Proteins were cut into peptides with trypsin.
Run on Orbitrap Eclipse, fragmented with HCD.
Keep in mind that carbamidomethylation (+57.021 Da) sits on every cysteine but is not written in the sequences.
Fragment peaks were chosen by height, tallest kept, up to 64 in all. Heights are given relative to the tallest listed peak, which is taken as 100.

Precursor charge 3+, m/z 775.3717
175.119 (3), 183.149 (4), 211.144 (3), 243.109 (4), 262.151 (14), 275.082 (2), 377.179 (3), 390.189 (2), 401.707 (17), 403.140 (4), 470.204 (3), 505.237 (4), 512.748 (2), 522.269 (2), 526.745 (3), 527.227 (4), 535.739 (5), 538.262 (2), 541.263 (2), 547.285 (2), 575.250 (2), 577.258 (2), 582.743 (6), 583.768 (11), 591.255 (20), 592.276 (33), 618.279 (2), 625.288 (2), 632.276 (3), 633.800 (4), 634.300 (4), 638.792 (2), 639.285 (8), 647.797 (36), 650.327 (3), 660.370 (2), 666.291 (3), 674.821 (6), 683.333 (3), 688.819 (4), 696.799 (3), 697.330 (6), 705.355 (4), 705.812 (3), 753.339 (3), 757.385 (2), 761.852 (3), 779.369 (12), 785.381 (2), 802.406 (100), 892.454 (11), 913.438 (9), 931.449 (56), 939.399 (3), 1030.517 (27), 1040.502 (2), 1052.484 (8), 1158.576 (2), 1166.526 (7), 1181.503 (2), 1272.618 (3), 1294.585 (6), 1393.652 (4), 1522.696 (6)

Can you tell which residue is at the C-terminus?
It is arginine (R).

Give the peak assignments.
[(175.119, "y1"), (183.149, "a2"), (211.144, "b2"), (243.109, "int. NQ"), (262.151, "y2"), (275.082, "int. CN"), (377.179, "y3"), (390.189, "b7(2+)"), (401.707, "y7(2+)"), (403.140, "int. CNQ"), (505.237, "y4"), (522.269, "b5"), (526.745, "b9(2+)"), (541.263, "int. PLSQD"), (583.768, "b10(2+)"), (638.792, "b11-18(2+)"), (639.285, "b11-17(2+)"), (647.797, "b11(2+)"), (650.327, "b6"), (688.819, "b12-17(2+)"), (697.330, "b12(2+)"), (705.355, "y6"), (753.339, "b13-17(2+)"), (761.852, "b13(2+)"), (779.369, "b7"), (785.381, "y7-17"), (802.406, "y7"), (892.454, "b8"), (913.438, "y8-18"), (931.449, "y8"), (1030.517, "y9"), (1052.484, "b9"), (1158.576, "y10"), (1166.526, "b10"), (1272.618, "y11"), (1294.585, "b11"), (1393.652, "b12"), (1522.696, "b13")]

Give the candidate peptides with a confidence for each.
IPSSHQELCNQVEPLSQDSR (prob. 99%)